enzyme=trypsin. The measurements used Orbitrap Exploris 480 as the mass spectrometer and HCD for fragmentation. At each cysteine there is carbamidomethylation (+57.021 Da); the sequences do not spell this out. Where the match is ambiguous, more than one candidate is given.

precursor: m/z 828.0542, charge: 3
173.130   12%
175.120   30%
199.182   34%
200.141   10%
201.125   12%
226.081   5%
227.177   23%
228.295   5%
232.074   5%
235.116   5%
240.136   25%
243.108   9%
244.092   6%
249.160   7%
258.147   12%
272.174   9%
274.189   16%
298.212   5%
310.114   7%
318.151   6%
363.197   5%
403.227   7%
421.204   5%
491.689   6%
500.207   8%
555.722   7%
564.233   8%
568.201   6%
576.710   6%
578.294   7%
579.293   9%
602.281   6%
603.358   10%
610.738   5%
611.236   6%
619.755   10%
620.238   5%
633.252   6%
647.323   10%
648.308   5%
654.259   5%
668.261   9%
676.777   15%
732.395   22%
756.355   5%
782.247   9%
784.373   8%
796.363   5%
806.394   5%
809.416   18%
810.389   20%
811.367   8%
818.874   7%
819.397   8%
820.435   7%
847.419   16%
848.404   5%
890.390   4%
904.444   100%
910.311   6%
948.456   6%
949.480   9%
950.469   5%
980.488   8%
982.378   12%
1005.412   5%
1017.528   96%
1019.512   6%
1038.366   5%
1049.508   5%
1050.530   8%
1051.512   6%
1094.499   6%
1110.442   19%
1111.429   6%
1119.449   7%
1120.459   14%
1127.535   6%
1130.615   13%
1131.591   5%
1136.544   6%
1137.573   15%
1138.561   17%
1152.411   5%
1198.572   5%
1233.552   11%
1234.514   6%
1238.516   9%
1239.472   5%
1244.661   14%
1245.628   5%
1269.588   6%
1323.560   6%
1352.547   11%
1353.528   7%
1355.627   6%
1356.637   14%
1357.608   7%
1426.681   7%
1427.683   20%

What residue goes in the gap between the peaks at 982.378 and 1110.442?
Between the peaks lies a gap of 128.064, matching glutamine (Q), for which the residue mass is 128.059.

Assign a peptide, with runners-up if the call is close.
LSPHDDSDDQQNILGDETVEVR (firm, 99%)

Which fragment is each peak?
904.444 y8
1017.528 y9
199.182 internal IL-CO
175.120 y1
227.177 internal IL
732.395 y6
1110.442 b10
274.189 y2
847.419 y7
676.777 b12++
1244.661 y11
1130.615 y10
201.125 b2
982.378 b9
173.130 a2
1352.547 b12
619.755 b11++
668.261 b12-NH3++
555.722 b10++
611.236 b11-NH3++

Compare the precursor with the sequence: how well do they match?
The m/z should be 828.0491 in theory, so the error is +6.1 ppm.

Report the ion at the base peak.
Ion: y8. m/z: 904.444. Corresponds to the last 8 residues (GDETVEVR), charge 1+.

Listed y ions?
y1, y2, y6, y7, y8, y9, y10 and y11.